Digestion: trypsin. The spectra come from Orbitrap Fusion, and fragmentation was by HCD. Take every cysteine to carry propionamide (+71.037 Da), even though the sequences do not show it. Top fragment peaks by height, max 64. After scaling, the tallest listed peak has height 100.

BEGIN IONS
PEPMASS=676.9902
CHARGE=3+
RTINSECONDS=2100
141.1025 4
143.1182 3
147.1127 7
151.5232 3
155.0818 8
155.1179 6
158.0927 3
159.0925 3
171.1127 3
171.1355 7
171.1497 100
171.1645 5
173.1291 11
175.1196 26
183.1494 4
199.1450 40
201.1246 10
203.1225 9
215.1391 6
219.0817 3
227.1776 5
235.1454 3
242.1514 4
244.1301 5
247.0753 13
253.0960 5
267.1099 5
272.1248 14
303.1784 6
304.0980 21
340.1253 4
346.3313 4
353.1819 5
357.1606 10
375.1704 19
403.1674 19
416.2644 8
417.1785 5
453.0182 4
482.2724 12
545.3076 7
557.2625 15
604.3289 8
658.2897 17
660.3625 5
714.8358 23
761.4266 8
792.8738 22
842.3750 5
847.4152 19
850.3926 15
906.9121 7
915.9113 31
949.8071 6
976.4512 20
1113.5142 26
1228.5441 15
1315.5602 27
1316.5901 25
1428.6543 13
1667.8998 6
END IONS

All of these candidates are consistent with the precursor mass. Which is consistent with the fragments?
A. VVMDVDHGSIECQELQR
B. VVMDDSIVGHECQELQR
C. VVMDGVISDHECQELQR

Answer: C
Matched b and y ions by option: 10 for A, 12 for B and 17 for C.

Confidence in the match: 99%
Explained peaks: 175.1196 is y1, 303.1784 is y2, 416.2644 is y3, 545.3076 is y4, 847.4152 is y6, 976.4512 is y7, 1113.5142 is y8, 557.2625 is y8++, 1228.5441 is y9, 1315.5602 is y10, 658.2897 is y10++, 1428.6543 is y11, 714.8358 is y11++, 792.8738 is y13++, 850.3926 is y14++, 915.9113 is y15++, 199.1450 is b2, 158.0927 is y1-NH3, 906.9121 is y15-H2O++, 171.1497 is a2, 173.1291 is internal IS-CO, 201.1246 is internal IS, 219.0817 is internal MD-CO, 242.1514 is internal LQ, 247.0753 is internal MD, 253.0960 is internal DH, 267.1099 is internal HE, 272.1248 is internal DGV, 304.0980 is internal EC, 340.1253 is internal SDH, 403.1674 is internal VMDG